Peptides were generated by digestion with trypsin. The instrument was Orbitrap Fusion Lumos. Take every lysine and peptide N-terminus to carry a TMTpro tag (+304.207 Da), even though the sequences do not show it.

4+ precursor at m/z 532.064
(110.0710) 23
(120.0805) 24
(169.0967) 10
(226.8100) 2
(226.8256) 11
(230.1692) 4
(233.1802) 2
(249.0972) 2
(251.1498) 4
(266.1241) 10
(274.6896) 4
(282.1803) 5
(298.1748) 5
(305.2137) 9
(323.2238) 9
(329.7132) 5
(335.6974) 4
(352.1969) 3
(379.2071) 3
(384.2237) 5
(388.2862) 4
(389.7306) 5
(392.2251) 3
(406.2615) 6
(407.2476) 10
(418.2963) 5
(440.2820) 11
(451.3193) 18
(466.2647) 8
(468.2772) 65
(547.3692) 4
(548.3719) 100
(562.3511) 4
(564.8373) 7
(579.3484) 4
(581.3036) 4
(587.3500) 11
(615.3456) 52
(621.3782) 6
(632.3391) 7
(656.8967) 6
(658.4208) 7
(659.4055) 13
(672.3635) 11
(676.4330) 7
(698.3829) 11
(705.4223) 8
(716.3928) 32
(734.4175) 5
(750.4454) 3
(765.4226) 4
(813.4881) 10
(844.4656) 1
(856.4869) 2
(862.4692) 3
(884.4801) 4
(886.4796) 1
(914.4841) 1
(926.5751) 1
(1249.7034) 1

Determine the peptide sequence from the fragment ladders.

Converting the precursor at m/z 532.064 (4+) to neutral mass gives 2124.227 Da.

Beginning at water plus a proton (19.018), read the y ions from the C-terminus:
y1 451.3193: +432.3015 = K(+304.21)
y2 548.3719: +97.0526 = P
y3 676.4330: +128.0611 = Q
y4 813.4881: +137.0551 = H
y5 926.5751: +113.0870 = L/I
From the last y ion up to MH+: 1198.66 = a gap, left open

Reading from the N-terminal end, the b series starts at a proton (1.007):
b1 468.2772: +467.2699 = Y with the terminal +304.21
b2 615.3456: +147.0684 = F
b3 716.3928: +101.0472 = T
b5 884.4801: +168.0873 = a gap, perhaps A + P

Across the two ladders, b 884.4801 to the complement of y 926.5751: 315.19 = a gap, left open

Together the steps give YFT[168.0873 Da][315.19 Da]LHQPK, with each open stretch written as its mass. Read L as L or I.

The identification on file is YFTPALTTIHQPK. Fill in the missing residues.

- PA: calculated 168.090, observed 168.0873
- LTT: calculated 315.179, observed 315.19
Peptide mass: 2124.223 Da (calculated).

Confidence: 99%
Marked peaks:
y(2): 548.3719
b(1): 468.2772
b(2): 615.3456
b(3): 716.3928
F immonium: 120.0805
H immonium: 110.0710
y(1): 451.3193
y(3)-NH3: 659.4055
a(1): 440.2820
b(3)-H2O: 698.3829
a(2): 587.3500
y(4): 813.4881
internal PA: 169.0967
internal HQ: 266.1241
y(4) 2+: 407.2476
cleaved tag: 305.2137
y(10) 2+: 705.4223
y(7) 2+: 564.8373
y(3)-H2O: 658.4208
y(3): 676.4330
y(8) 2+: 621.3782
y(9) 2+: 656.8967
internal PAL: 282.1803
b(5): 884.4801
y(2) 2+: 274.6896
internal IH: 251.1498
internal TIH: 352.1969
internal IHQ: 379.2071
a(5): 856.4869
y(5): 926.5751